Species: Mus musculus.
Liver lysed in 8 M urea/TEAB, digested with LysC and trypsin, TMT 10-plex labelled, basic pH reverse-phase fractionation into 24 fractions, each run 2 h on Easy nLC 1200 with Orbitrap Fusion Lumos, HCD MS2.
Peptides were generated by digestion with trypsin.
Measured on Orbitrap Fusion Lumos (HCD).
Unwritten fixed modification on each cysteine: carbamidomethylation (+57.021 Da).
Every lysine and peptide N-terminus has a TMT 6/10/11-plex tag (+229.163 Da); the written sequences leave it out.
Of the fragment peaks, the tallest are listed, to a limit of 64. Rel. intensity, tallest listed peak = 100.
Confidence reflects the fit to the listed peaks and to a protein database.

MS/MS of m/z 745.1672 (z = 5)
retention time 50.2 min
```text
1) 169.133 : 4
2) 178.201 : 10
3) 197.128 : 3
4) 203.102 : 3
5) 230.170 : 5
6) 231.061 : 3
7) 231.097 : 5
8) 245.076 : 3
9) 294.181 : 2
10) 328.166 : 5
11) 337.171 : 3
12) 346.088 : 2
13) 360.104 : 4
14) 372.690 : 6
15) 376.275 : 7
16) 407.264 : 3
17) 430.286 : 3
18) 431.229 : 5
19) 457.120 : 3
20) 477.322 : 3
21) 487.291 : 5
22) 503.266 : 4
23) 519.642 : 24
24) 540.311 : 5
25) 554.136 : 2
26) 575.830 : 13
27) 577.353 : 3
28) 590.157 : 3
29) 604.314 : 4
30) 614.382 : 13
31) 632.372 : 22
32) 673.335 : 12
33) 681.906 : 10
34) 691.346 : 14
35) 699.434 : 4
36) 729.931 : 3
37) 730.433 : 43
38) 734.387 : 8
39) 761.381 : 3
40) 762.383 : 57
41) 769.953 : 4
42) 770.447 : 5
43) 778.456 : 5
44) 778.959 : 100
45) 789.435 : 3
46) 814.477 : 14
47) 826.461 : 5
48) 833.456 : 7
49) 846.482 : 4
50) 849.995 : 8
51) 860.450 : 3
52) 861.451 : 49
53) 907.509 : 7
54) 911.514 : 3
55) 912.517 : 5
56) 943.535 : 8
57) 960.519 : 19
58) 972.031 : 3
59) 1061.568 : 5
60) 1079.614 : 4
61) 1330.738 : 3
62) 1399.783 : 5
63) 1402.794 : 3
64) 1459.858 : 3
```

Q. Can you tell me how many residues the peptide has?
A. 31 residues in total.

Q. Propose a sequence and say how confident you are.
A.
1) GSETSAVVTEEDDDDEDAAPPVIAPRPDHTK, probability 99%

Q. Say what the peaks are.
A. y1 +K at 376.275, y2 +T at 477.322, y3 +H at 614.382, y5 +PD at 826.461, y7 +PR at 1079.614, y7++ at 540.311, y8++ +A at 575.830, y9++ +I at 632.372, y10++ +V at 681.906, y11 +P at 1459.858, y11++ at 730.433, y11+++ at 487.291, y12++ +P at 778.959, y12+++ at 519.642, y13++ +A at 814.477, y14++ +A at 849.995, y15++ +D at 907.509, y16++ +E at 972.031, b3 +GSE at 503.266, b4 +T at 604.314, b5 +S at 691.346, b6 +A at 762.383, b7 +V at 861.451, b8 +V at 960.519, b9 +T at 1061.568, y12-H2O++ at 769.953, y12-NH3++ at 770.447, b5-H2O at 673.335, a6 at 734.387, a7 at 833.456, int(PV-CO) at 169.133, int(PV) at 197.128, int(ET-CO) at 203.102, int(DD) at 231.061, int(ET) at 231.097, int(ED) at 245.076, int(PPV) at 294.181, int(DDD) at 346.088, int(EDD) at 360.104, int(PPVI) at 407.264, intact tag at 230.170

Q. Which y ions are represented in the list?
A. y1, y2, y3, y5, y7, y8, y9, y10, y11, y12, y13, y14, y15 and y16.